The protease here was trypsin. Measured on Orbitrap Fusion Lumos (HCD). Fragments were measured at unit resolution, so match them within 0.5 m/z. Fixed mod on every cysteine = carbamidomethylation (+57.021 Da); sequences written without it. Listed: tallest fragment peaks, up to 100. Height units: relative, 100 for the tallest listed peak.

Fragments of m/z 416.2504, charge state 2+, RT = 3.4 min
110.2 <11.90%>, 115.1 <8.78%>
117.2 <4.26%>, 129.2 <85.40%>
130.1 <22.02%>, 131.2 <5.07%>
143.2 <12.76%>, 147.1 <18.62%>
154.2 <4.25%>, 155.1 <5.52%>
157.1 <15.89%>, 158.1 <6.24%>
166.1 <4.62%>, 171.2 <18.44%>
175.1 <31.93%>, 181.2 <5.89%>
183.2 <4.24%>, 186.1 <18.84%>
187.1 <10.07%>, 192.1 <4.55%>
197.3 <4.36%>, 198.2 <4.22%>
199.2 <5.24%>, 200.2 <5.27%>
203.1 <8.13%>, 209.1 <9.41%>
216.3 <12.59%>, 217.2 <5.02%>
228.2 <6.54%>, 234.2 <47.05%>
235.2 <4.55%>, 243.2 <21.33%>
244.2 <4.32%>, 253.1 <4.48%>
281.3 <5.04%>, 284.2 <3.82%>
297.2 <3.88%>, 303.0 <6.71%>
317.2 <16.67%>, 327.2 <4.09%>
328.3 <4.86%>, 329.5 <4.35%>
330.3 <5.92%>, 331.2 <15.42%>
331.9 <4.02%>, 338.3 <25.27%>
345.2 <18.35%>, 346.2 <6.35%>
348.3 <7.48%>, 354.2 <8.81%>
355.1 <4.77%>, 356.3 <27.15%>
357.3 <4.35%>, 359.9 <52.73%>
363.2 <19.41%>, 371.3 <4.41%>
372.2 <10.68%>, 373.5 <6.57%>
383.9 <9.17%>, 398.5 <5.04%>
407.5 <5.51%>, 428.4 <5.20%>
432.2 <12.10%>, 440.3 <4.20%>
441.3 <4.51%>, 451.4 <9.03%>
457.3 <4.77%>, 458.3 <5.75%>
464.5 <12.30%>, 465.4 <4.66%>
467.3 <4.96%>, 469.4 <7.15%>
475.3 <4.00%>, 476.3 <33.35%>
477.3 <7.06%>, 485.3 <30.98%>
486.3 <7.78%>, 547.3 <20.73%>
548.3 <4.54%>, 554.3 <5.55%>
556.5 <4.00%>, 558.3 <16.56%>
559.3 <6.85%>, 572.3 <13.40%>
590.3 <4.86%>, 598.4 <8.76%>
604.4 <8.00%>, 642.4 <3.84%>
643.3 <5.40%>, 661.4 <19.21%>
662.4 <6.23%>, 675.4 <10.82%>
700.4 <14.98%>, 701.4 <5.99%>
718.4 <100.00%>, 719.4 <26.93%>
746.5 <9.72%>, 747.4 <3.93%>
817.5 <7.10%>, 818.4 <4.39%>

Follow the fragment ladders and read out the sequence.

The precursor ion at m/z 416.2504 carries charge 2+, so its neutral mass is 830.486 Da.

y series, C-terminal residue first, counted from water plus a proton (19.018):
y1 147.1: +128.1 = K/Q
y2 234.2: +87.1 = S
y3 363.2: +129.0 = E
y4 476.3: +113.1 = L/I
y5 604.4: +128.1 = K/Q
y6 661.4: +57.0 = G
y7 718.4: +57.0 = G
Going from the last y ion to the whole peptide (MH+): 113.1 = L/I

Take a proton (1.007) as the start and read the b series from the N-terminus:
b2 171.2: +170.2 = a gap that may be A + V, or G + L/I (this step gives no order)
b3 228.2: +57.0 = G
b4 356.3: +128.1 = K/Q
b5 469.4: +113.1 = L/I
b6 598.4: +129.0 = E
Delta mass, final b ion to full peptide (MH+ minus water): 215.1 = a gap that may be K/Q + S, or N + T (this step gives no order)

Answer: the peptide is LGGKLESK, with calculated mass 830.486 Da. Note that the steps do not separate L from I or K from Q.

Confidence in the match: 99%
Marked peaks: 129.2 -> y1-H2O, 143.2 -> a2, 147.1 -> y1, 171.2 -> b2, 200.2 -> a3, 228.2 -> b3, 234.2 -> y2, 331.2 -> y6++, 338.3 -> b4-H2O, 345.2 -> y3-H2O, 356.3 -> b4, 357.3 -> b4 M+1, 359.9 -> y7++, 363.2 -> y3, 451.4 -> b5-H2O, 458.3 -> y4-H2O, 469.4 -> b5, 476.3 -> y4, 477.3 -> y4 M+1, 598.4 -> b6, 604.4 -> y5, 661.4 -> y6, 662.4 -> y6 M+1, 700.4 -> y7-H2O, 718.4 -> y7, 719.4 -> y7 M+1